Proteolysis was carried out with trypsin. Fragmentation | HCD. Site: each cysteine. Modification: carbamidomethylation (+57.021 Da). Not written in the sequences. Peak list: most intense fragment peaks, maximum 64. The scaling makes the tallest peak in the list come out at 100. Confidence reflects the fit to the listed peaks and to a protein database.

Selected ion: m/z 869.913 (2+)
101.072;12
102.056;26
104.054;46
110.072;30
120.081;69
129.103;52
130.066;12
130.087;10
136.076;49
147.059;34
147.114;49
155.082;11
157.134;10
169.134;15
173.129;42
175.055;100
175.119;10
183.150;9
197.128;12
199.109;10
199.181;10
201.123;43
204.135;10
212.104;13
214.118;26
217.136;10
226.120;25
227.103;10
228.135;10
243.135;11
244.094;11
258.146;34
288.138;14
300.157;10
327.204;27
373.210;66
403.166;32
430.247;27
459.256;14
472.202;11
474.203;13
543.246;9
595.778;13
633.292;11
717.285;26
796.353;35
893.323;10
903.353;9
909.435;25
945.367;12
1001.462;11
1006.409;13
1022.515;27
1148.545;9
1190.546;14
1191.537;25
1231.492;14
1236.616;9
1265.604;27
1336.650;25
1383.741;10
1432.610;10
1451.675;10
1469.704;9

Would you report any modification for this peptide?
Reportable modification: yes; carbamylation on the N-terminus.

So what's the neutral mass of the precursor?
Result 1737.811 Da; calc: (m/z − 1.00728) × 2.

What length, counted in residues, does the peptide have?
Length: 15 residues.

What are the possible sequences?
1) [+43.0058]-MIDAGDALIYMEPEK - 99%

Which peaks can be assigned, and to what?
{"y1": 147.114, "y3": 373.210, "y5": 633.292, "y6": 796.353, "y7": 909.435, "y8": 1022.515, "y11": 1265.604, "y12": 1336.650, "y13": 1451.675, "b1": 175.055, "b2": 288.138, "b3": 403.166, "b4": 474.203, "b7": 717.285, "y1-H2O": 129.103, "y1-NH3": 130.087, "y2-H2O": 258.146, "y10-NH3": 1191.537, "a1": 147.059, "int(EP-CO)": 199.109, "int(EP)": 227.103, "int(DAG)": 244.094, "int(IDA)": 300.157, "immonium E": 102.056, "immonium M": 104.054, "immonium Y": 136.076}

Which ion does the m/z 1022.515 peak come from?
What appears at m/z 1022.515 is y8, namely the last 8 residues (LIYMEPEK), charge 1+.

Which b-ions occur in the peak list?
b1, b2, b3, b4 and b7.

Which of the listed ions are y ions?
y1, y3, y5, y6, y7, y8, y11, y12 and y13.